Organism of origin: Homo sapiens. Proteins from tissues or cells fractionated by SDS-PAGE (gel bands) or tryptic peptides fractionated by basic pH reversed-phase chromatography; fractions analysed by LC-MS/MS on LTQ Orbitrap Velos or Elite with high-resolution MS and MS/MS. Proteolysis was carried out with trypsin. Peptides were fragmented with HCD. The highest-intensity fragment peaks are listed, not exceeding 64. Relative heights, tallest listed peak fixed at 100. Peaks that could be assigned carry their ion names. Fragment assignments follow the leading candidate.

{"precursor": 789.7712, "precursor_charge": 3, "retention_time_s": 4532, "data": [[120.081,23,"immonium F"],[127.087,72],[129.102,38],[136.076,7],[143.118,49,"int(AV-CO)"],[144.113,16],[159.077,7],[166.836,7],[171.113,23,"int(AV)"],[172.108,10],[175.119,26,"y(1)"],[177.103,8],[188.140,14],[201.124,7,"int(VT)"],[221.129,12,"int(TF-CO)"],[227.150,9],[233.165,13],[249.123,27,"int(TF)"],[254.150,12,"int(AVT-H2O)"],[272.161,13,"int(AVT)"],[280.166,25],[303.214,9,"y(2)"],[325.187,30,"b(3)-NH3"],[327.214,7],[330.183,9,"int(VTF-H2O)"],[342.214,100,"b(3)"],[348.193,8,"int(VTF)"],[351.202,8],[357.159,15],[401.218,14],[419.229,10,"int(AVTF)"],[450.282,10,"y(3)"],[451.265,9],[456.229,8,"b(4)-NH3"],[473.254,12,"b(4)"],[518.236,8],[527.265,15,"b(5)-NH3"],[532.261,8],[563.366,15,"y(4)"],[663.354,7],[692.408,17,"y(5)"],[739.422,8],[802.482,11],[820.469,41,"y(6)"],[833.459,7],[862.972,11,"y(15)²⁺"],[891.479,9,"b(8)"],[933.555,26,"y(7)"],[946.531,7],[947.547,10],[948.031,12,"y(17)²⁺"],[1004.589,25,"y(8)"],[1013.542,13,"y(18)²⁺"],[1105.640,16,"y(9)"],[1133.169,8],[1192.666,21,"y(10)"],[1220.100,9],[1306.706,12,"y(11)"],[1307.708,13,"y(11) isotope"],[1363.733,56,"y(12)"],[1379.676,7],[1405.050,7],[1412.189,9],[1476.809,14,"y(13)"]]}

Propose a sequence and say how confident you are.
[Carbamyl]-GLKMAVTFIGNSTAIQELFKR, 98%

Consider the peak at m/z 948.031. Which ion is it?
That's y(17)²⁺ at m/z 948.031, in other words the last 17 residues (AVTFIGNSTAIQELFKR), charge 2+.

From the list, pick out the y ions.
y1, y2, y3, y4, y5, y6, y7, y8, y9, y10, y11, y12, y13, y15, y17 and y18.